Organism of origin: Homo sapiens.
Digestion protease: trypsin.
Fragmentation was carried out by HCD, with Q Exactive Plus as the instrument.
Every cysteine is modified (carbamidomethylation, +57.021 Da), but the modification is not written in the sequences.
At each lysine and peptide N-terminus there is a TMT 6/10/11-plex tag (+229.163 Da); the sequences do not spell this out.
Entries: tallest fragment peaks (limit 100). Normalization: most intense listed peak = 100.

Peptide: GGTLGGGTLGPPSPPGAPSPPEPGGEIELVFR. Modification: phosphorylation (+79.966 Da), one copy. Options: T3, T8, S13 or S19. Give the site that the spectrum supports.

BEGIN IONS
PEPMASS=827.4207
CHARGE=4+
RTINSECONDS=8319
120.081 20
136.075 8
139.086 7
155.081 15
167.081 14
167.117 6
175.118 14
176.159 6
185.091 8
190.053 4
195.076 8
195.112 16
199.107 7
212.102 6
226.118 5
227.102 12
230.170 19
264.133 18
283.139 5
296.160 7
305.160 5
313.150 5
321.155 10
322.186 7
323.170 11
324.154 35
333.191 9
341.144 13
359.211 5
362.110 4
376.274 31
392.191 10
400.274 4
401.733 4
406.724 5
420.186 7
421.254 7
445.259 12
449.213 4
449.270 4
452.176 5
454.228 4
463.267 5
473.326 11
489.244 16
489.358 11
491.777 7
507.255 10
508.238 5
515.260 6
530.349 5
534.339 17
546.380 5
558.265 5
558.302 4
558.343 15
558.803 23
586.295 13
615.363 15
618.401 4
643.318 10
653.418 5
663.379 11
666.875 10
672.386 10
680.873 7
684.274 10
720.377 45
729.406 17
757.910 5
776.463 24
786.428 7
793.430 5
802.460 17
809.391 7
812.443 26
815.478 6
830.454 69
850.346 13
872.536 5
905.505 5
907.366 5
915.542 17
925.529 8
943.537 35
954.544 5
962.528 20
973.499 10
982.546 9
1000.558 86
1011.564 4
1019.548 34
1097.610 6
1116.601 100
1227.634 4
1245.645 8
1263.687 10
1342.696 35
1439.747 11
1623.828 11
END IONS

Modified at S13: GGTLGGGTLGPPS(+79.97)PPGAPSPPEPGGEIELVFR. Placement on S13 fits b8 at 830.454, b9 at 943.537 and b10 at 1000.558; placement on T8 does not. The modification must be on S13, not on S19, to fit y19^2 at 973.499 and y15 at 1623.828. S13 fits b8 at 830.454, b9 at 943.537 and b10 at 1000.558; the alternative, T3, fails to.

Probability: 99%
Fragment matches: 175.118: y1, 322.186: y2, 421.254: y3, 534.339: y4, 663.379: y5, 776.463: y6, 905.505: y7, 962.528: y8, 1019.548: y9, 1116.601: y10, 558.803: y10^2, 1245.645: y11, 1342.696: y12, 1439.747: y13, 720.377: y13^2, 1623.828: y15, 973.499: y19^2, 445.259: b3, 558.343: b4, 615.363: b5, 672.386: b6, 729.406: b7, 830.454: b8, 943.537: b9, 1000.558: b10, 1097.610: b11, 305.160: y2-NH3, 1227.634: y11-H2O, 812.443: b8-H2O, 925.529: b9-H2O, 982.546: b10-H2O, 1263.687: b13-H3PO4, 530.349: a4, 802.460: a8, 915.542: a9, 155.081: internal GP, 167.081: internal PS-H2O, 167.117: internal PP-CO, 185.091: internal PS, 195.112: internal PP, 199.107: internal PE-CO, 212.102: internal PGG, 226.118: internal PGA, 227.102: internal PE, 313.150: internal GAPS, 323.170: internal PPGA, 324.154: internal PPE, 341.144: internal EPGG, 362.110: internal PPS(+79.97), 454.228: internal PGGEI, 507.255: internal PPGAPS, 508.238: internal PSPPE, 120.081: immonium F, 230.170: tag ion